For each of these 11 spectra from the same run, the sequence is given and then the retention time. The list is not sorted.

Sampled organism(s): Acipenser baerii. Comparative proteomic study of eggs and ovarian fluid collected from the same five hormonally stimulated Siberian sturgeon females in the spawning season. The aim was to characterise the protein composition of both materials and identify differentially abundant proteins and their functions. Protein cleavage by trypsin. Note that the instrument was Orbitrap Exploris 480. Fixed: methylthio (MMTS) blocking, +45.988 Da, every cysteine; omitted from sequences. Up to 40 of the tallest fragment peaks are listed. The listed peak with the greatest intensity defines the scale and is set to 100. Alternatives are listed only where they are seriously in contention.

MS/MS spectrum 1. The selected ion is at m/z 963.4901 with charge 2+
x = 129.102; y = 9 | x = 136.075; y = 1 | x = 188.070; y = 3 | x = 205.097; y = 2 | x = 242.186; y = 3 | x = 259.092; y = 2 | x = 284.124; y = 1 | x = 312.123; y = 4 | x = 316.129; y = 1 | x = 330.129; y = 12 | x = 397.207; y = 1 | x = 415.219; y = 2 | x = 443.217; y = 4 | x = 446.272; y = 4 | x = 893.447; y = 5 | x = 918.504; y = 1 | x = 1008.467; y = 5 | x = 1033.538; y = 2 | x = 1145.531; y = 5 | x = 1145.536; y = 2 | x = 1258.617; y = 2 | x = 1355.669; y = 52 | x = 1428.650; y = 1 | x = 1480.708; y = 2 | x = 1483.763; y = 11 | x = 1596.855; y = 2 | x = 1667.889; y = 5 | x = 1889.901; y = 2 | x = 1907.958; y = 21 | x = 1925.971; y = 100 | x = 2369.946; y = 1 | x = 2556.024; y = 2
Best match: EEALKPLHDFANDAISR
Reliability: almost certain
Not ruled out: none in contention
Assigned peaks:
* 1925.971 = p
* 1355.669 = y(12)
* 330.129 = b(3)
* 1483.763 = y(13)
* 893.447 = y(8)
* 1008.467 = y(9)
* 1667.889 = y(15)
* 312.123 = b(3)-H2O
* 446.272 = y(4)
* 443.217 = b(4)
* 242.186 = int LK
* 1258.617 = y(11)
* 259.092 = b(2)
* 415.219 = a(4)
* 1596.855 = y(14)
* 1145.536 = y(10)
* 1480.708 = b(13)
* 1033.538 = b(9)
* 918.504 = b(8)
RT: 44.3 min

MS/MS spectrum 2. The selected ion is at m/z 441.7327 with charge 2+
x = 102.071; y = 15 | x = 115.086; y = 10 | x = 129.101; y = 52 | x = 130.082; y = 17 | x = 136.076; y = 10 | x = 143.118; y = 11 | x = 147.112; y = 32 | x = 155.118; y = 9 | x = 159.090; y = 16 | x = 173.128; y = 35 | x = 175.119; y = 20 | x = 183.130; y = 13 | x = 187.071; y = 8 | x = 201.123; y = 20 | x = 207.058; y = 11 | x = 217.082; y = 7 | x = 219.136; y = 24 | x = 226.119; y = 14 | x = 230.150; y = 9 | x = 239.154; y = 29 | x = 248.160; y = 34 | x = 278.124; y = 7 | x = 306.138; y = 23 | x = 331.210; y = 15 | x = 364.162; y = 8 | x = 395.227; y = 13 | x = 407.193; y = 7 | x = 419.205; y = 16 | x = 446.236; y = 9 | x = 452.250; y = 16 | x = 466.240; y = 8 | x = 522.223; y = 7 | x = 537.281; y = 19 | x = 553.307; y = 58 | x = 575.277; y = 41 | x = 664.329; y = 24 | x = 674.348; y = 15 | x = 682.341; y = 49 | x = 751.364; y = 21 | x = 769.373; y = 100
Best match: LSETGFTK
Reliability: almost certain
Not ruled out: none in contention
Assigned peaks:
* 769.373 = y(7)
* 129.101 = y(1)-H2O
* 682.341 = y(6)
* 173.128 = a(2)
* 248.160 = y(2)
* 147.112 = y(1)
* 664.329 = y(6)-H2O
* 751.364 = y(7)-H2O
* 201.123 = b(2)
* 452.250 = y(4)
* 395.227 = y(3)
* 230.150 = y(2)-H2O
* 217.082 = int SE
* 407.193 = int TGFT
RT: 17.4 min

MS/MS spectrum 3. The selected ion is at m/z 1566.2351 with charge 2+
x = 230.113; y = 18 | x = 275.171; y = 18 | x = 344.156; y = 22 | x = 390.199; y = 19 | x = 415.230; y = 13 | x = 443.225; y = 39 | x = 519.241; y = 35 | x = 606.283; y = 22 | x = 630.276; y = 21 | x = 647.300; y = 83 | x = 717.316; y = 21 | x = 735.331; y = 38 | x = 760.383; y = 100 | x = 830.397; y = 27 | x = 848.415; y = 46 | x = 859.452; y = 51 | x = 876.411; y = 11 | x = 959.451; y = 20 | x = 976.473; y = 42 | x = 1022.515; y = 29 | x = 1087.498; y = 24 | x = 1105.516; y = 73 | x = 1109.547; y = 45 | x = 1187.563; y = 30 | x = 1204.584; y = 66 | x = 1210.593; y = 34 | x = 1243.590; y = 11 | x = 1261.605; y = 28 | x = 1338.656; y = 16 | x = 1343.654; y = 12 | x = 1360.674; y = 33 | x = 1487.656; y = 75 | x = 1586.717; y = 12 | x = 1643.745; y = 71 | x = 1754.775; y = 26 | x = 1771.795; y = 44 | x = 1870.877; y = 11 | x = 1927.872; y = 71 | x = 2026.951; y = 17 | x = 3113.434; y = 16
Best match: TQNVYELQEVGVQGVCQTSYVIQEDQK
Reliability: almost certain
Not ruled out: none in contention
Assigned peaks:
* 760.383 = y(6)
* 647.300 = y(5)
* 1487.656 = y(12)
* 1105.516 = b(9)
* 1643.745 = y(14)
* 1927.872 = y(17)
* 1204.584 = b(10)
* 859.452 = y(7)
* 848.415 = b(7)
* 1109.547 = y(9)
* 1771.795 = y(15)
* 976.473 = b(8)
* 443.225 = b(4)
* 735.331 = b(6)
* 519.241 = y(4)
* 1210.593 = y(10)
* 1360.674 = b(12)
* 1187.563 = b(10)-NH3
* 1022.515 = y(8)
* 1261.605 = b(11)
* 830.397 = b(7)-H2O
* 1754.775 = y(15)-NH3
* 1087.498 = b(9)-H2O
* 606.283 = b(5)
* 344.156 = b(3)
* 630.276 = y(5)-NH3
* 717.316 = b(6)-H2O
* 959.451 = b(8)-NH3
* 390.199 = y(3)
* 275.171 = y(2)
* 230.113 = b(2)
* 2026.951 = y(18)
* 1338.656 = y(11)
* 415.230 = a(4)
* 1586.717 = y(13)
* 1343.654 = b(12)-NH3
* 1870.877 = y(16)
* 1243.590 = b(11)-H2O
RT: 76.4 min

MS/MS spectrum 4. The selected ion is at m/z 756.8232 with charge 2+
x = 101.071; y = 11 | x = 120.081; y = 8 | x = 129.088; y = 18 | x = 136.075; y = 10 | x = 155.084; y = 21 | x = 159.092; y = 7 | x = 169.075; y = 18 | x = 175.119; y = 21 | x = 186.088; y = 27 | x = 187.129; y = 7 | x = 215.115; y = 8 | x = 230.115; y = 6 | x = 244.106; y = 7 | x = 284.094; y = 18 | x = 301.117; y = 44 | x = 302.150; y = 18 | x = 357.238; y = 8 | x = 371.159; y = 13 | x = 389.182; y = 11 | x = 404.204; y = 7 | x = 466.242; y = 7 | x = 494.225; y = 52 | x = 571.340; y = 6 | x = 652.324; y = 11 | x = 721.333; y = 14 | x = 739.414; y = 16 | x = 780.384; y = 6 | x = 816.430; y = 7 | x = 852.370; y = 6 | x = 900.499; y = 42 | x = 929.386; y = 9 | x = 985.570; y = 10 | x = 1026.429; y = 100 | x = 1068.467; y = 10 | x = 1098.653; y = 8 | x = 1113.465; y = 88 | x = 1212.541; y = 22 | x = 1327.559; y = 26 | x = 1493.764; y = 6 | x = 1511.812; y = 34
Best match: GQDVSPCQWYQR
Reliability: almost certain
Not ruled out: none in contention
Assigned peaks:
* 1026.429 = y(7)
* 1113.465 = y(8)
* 301.117 = b(3)
* 186.088 = b(2)
* 1327.559 = y(10)
* 1212.541 = y(9)
* 175.119 = y(1)
* 284.094 = b(3)-NH3
* 652.324 = y(4)
* 101.071 = Q immonium
* 136.075 = Y immonium
* 929.386 = y(6)
* 159.092 = W immonium
* 466.242 = y(3)
* 780.384 = y(5)
RT: 53.9 min

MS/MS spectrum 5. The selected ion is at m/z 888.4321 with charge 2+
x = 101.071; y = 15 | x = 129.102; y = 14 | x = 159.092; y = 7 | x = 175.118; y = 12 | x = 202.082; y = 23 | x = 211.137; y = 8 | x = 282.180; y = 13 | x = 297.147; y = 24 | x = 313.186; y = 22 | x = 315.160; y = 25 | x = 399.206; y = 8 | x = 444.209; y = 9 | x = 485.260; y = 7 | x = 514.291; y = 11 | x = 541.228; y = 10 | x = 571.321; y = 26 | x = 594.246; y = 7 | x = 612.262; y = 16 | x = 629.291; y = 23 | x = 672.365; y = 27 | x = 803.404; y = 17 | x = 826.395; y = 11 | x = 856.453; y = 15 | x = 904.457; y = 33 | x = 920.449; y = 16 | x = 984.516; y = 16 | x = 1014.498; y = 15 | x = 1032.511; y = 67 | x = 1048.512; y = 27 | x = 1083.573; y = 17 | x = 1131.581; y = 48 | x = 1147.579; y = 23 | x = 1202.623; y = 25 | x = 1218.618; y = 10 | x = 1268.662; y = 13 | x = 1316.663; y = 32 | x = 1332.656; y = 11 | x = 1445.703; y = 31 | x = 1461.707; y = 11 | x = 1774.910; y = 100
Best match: NSIENAVQTM[+15.9949]TGPLER
Reliability: almost certain
Not ruled out: none in contention
Assigned peaks:
* 672.365 = y(6)
* 1048.512 = y(9)
* 571.321 = y(5)
* 202.082 = b(2)
* 629.291 = b(6)
* 1147.579 = y(10)
* 1083.573 = y(10)-CH4SO
* 984.516 = y(9)-CH4SO
* 920.449 = y(8)
* 612.262 = b(6)-NH3
* 101.071 = Q immonium
* 856.453 = y(8)-CH4SO
* 1268.662 = y(12)-CH4SO
* 175.118 = y(1)
* 514.291 = y(4)
* 1332.656 = y(12)
* 1461.707 = y(13)
* 1218.618 = y(11)
* 541.228 = b(5)-NH3
* 444.209 = b(4)
RT: 63.1 min

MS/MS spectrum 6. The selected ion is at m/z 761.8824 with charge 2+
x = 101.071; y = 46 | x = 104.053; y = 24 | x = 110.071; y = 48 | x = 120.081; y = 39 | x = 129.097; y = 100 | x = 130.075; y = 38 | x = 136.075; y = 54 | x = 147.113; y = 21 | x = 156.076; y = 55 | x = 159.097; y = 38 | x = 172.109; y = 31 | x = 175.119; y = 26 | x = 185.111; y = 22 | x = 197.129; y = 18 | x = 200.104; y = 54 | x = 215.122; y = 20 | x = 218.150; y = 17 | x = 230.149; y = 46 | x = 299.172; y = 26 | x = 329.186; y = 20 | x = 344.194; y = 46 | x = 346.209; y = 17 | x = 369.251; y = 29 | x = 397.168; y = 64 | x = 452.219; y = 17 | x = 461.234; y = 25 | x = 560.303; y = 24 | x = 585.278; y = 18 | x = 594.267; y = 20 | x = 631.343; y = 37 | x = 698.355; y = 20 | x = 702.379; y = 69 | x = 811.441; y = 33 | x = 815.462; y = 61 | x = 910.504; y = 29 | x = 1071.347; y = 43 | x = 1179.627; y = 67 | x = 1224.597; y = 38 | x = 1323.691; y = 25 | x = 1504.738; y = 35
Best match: QAVDMYLAAVDQAK
Reliability: almost certain
Not ruled out: none in contention
Assigned peaks:
* 702.379 = y(7)
* 397.168 = b(4)-NH3
* 815.462 = y(8)
* 136.075 = Y immonium
* 200.104 = b(2)
* 101.071 = a(1)
* 1224.597 = y(11)
* 631.343 = y(6)
* 172.109 = a(2)
* 299.172 = b(3)
* 461.234 = y(4)
* 560.303 = y(5)
* 104.053 = M immonium
* 147.113 = y(1)
* 329.186 = y(3)-NH3
* 346.209 = y(3)
* 218.150 = y(2)
RT: 54.9 min

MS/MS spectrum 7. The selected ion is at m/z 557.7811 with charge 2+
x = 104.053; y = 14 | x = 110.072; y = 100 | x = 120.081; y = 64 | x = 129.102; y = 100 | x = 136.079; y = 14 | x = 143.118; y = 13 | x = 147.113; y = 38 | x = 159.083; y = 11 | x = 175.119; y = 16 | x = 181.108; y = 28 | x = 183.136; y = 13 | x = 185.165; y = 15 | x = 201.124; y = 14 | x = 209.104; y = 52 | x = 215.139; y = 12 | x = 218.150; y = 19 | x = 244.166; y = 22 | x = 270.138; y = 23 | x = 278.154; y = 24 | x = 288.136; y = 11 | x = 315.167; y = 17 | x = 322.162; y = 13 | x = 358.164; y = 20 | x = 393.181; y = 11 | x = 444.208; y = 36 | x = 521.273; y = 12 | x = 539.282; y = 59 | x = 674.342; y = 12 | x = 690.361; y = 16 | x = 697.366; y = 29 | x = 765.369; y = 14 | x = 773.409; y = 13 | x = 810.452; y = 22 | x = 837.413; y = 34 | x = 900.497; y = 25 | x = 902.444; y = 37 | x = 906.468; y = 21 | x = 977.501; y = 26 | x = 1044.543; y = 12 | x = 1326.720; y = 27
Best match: HALEGLTDMK
Reliability: almost certain
Not ruled out: none in contention
Assigned peaks:
* 129.102 = y(1)-H2O
* 110.072 = H immonium
* 209.104 = b(2)
* 147.113 = y(1)
* 837.413 = b(8)
* 181.108 = a(2)
* 977.501 = y(9)
* 278.154 = y(2)
* 906.468 = y(8)
* 104.053 = M immonium
* 393.181 = y(3)
RT: 25.0 min

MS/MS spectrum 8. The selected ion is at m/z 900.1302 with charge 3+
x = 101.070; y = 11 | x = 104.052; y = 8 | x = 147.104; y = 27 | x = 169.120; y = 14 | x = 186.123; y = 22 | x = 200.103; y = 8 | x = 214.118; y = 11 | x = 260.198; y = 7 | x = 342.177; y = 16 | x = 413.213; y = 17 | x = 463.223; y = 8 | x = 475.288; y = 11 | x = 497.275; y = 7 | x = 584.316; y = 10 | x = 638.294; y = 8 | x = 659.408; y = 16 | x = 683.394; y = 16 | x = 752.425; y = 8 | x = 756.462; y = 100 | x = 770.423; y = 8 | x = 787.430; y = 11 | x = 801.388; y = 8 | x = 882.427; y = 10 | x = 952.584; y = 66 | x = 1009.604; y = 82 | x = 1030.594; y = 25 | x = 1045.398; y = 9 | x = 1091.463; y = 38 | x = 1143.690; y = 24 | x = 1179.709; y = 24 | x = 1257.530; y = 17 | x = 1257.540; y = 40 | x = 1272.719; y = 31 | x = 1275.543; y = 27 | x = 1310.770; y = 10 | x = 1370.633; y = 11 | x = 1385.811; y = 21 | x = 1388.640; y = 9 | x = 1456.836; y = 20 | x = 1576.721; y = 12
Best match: IVAYHVSGCDPSIMGIGPVPAISGALK
Reliability: almost certain
Not ruled out: none in contention
Assigned peaks:
* 756.462 = y(8)
* 1009.604 = y(11)
* 952.584 = y(10)
* 1257.540 = b(12)-H2O
* 1091.463 = b(10)
* 1275.543 = b(12)
* 1179.709 = y(13)
* 659.408 = y(7)
* 683.394 = b(6)
* 1576.721 = b(15)
* 475.288 = y(5)
* 1370.633 = b(13)-H2O
* 584.316 = b(5)
* 1310.770 = y(14)
* 1388.640 = b(13)
* 770.423 = b(7)
* 104.052 = M immonium
* 260.198 = y(2)
* 497.275 = int PAISGA
RT: 78.8 min

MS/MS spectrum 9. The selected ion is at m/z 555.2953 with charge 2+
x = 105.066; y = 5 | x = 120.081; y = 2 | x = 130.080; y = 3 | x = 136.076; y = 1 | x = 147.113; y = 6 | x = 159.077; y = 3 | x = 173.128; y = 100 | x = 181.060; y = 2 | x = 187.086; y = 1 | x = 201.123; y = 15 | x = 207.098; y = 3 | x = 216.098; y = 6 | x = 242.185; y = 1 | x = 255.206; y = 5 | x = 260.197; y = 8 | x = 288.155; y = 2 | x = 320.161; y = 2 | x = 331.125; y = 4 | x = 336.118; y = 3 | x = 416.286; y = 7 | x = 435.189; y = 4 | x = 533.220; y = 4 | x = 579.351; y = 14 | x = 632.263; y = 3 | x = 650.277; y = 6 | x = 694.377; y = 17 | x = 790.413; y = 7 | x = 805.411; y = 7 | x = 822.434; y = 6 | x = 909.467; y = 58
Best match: SISQDYGVLK
Reliability: almost certain
Not ruled out: none in contention
Assigned peaks:
* 173.128 = a(2)
* 909.467 = y(8)
* 694.377 = y(6)
* 201.123 = b(2)
* 579.351 = y(5)
* 260.197 = y(2)
* 805.411 = y(7)-NH3
* 416.286 = y(4)
* 147.113 = y(1)
* 822.434 = y(7)
* 216.098 = int SQ
* 331.125 = int SQD
* 435.189 = int DYGV
* 336.118 = int DYG
* 320.161 = int YGV
* 288.155 = b(3)
* 242.185 = y(2)-H2O
* 136.076 = Y immonium
RT: 32.7 min

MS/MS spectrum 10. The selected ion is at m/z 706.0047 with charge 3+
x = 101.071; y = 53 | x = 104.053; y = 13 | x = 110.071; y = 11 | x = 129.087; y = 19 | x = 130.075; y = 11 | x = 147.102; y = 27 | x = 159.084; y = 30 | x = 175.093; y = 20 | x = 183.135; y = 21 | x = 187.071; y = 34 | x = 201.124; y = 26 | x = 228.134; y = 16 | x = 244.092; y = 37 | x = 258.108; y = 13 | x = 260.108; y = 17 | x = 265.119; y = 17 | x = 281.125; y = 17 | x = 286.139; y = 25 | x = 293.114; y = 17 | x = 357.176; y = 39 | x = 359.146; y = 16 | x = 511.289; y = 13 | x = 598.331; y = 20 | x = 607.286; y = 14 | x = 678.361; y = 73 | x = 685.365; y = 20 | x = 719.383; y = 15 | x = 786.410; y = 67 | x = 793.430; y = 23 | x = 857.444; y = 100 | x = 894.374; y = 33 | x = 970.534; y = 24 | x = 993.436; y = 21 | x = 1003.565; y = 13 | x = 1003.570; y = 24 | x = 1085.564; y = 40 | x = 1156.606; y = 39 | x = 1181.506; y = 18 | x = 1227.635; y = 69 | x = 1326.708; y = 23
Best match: ADQDTMQVAADIATSSHVQK
Reliability: almost certain
Not ruled out: none in contention
Assigned peaks:
* 857.444 = y(8)
* 1227.635 = y(12)
* 786.410 = y(7)
* 101.071 = Q immonium
* 1085.564 = y(10)
* 1156.606 = y(11)
* 357.176 = int VAAD
* 244.092 = int DQ
* 187.071 = b(2)
* 970.534 = y(9)
* 1326.708 = y(13)
* 685.365 = y(6)
* 598.331 = y(5)
* 260.108 = int MQ
* 228.134 = int QV
* 719.383 = y(14)-NH3++
* 104.053 = M immonium
* 511.289 = y(4)
* 258.108 = int AAD
* 110.071 = H immonium
RT: 72.3 min

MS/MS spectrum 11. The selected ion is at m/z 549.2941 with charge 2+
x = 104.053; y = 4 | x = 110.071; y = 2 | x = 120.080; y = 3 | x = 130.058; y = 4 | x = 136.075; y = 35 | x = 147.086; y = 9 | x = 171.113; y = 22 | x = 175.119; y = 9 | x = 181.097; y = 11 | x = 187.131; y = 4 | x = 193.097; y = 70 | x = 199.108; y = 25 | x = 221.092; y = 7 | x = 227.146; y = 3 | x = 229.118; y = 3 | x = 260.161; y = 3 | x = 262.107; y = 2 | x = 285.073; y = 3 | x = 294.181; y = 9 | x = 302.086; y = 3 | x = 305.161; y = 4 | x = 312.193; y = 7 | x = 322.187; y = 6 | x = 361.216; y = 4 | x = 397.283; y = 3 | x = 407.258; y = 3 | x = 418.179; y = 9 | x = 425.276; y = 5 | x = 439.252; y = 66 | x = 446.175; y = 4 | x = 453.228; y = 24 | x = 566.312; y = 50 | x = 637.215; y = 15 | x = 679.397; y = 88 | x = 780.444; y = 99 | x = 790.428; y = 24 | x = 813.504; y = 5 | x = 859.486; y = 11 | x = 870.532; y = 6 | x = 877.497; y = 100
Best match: GYPTLLMFR
Reliability: almost certain
Not ruled out: none in contention
Assigned peaks:
* 877.497 = y(7)
* 780.444 = y(6)
* 679.397 = y(5)
* 193.097 = a(2)
* 439.252 = y(7)++
* 566.312 = y(4)
* 136.075 = Y immonium
* 199.108 = int PT
* 453.228 = y(3)
* 171.113 = int PT-CO
* 859.486 = y(7)-H2O
* 181.097 = int PT-H2O
* 294.181 = int PTL-H2O
* 175.119 = y(1)
* 312.193 = int PTL
* 221.092 = b(2)
* 322.187 = y(2)
* 425.276 = int PTLL
* 104.053 = M immonium
* 305.161 = y(2)-NH3
* 120.080 = F immonium
RT: 69.8 min